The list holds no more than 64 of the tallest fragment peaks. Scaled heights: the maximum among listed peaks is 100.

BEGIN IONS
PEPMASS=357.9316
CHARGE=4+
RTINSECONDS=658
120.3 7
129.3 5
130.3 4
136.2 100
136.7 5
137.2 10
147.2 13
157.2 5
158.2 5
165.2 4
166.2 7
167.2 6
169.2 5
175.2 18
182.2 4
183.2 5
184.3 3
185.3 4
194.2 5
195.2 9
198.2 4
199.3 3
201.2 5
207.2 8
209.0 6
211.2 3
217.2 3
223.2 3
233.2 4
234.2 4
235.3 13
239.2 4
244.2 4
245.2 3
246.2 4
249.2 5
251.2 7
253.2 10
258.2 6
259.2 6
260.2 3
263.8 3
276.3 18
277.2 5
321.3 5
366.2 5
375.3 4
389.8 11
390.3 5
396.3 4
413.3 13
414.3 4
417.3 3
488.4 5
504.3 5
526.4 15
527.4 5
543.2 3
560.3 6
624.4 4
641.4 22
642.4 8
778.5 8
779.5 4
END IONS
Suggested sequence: YVQM(+15.99)IHDLHTR
Reliability: firm, 99%
Alternative assignments: none
PTMs: oxidation on M4 | Bonds covered: 6 of 10 | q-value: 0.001 | From protein: Hexamerin 70b (Hex70b, Q6J4Q1) | Position in protein: 322-332 | Taxon: Apis mellifera | Measured neutral mass: 1427.697 Da | Order not fixed by the main ion series: Y1-I5
Assigned peaks:
136.2 → imm Y
175.2 → y1
235.3 → a2
258.2 → y2-18
259.2 → y2-17
276.3 → y2
321.3 → y5^2
389.8 → y6^2 or y9^3
396.3 → y3-17
413.3 → y3
414.3 → y3 13C
526.4 → y4
527.4 → y4 13C
641.4 → y5
642.4 → y5 13C
778.5 → y6
779.5 → y6 13C

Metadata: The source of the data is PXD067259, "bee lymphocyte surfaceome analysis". The analysed material came from Apis mellifera. Hemolymph hemocytes pelleted, washed with EDTA-DPBS or EDTA-ABC, cell-surface shaving with trypsin 1 h at 37°C, supernatant further digested 16 h, Omix tip cleanup; nano LC (uPAC column) on Orbitrap Exploris 240, 60 min DDA shotgun. The sample: material: hemocytes; extract: cell-surface tryptic shaving peptides. Protein digestion was performed with trypsin. Instrument and fragmentation method: Orbitrap Exploris 240, HCD. The fragment scans are low resolution (about ±0.5 m/z).